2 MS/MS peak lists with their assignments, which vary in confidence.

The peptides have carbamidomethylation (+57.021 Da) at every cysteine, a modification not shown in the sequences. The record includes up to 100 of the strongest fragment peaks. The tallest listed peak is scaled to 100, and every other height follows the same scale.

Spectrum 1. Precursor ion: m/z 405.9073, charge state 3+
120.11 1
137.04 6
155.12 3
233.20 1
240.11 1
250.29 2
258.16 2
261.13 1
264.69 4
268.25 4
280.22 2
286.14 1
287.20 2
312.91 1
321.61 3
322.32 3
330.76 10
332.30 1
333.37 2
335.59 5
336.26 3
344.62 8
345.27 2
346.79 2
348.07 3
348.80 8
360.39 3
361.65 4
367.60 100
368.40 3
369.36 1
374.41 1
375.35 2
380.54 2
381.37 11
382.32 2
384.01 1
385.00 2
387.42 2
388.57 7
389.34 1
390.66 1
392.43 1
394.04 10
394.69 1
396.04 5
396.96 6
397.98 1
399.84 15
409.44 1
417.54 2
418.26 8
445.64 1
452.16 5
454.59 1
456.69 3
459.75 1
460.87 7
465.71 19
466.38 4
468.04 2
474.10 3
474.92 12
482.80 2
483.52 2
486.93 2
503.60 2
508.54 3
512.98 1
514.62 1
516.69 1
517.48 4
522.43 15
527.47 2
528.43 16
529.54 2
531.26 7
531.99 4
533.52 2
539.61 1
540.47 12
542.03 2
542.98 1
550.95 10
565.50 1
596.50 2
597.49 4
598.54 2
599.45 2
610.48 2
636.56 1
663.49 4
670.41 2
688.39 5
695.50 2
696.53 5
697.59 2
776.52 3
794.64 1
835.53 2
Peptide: DGIK(+8)EHFILK(+8) 99%
Annotation:
- y5++, 333.37
- y9+++, 367.60
- y3, 381.37
- y3 isotope, 382.32
- b7++, 418.26
- y7++ or b8-H2O++, 465.71
- b8++, 474.92
- y8++ or b9-H2O++, 522.43
- y4, 528.43
- y4 isotope, 529.54
- y9++, 550.95
- b6, 688.39

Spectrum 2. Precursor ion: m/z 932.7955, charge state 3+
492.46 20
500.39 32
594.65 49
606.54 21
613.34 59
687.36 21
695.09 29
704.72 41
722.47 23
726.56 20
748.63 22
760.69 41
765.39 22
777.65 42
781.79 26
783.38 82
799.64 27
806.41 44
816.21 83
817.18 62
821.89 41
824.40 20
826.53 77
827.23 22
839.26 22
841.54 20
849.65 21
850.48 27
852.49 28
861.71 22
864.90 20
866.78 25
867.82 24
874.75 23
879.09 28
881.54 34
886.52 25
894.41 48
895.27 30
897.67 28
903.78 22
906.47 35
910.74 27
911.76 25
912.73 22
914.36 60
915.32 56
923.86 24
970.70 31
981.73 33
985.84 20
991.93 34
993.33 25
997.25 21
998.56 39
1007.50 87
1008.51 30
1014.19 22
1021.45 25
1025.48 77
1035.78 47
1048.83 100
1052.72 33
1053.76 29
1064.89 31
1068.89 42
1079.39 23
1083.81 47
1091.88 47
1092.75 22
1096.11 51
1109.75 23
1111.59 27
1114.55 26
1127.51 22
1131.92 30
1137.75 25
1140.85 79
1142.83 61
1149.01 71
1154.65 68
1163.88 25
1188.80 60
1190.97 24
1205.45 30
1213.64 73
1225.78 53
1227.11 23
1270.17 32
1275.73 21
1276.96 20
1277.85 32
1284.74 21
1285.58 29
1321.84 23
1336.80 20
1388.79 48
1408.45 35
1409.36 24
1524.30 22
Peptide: K(+8)LNEINSDIQNMYAENQGLLETDK(+8) 70%; K(+8)INEINSDIQNMYAENQGLLETDK(+8) 30%
Annotation, taking the likeliest candidate:
- y4, 500.39
- b5, 606.54
- y5, 613.34
- y12++, 695.09
- b12++, 704.72
- y6, 726.56
- y13++, 760.69
- y7-H2O, 765.39
- y7, 783.38
- b14++, 821.89
- y15++, 881.54
- b15++, 886.52
- b17++, 1007.50
- y9, 1025.48
- b9 or b18++, 1035.78
- y19++, 1096.11
- b20++, 1149.01
- y10, 1154.65
- b21++, 1213.64
- y11, 1225.78
- b11, 1277.85
- b23++ or y23-H2O++, 1321.84
- y12, 1388.79

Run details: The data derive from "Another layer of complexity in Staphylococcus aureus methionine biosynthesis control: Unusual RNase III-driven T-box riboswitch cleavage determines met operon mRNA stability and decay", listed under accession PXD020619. organism=Staphylococcus aureus subsp. aureus str. Newman. enzyme=trypsin. How were the ions fragmented? By CID. Fragment m/z values are accurate only to about 0.5.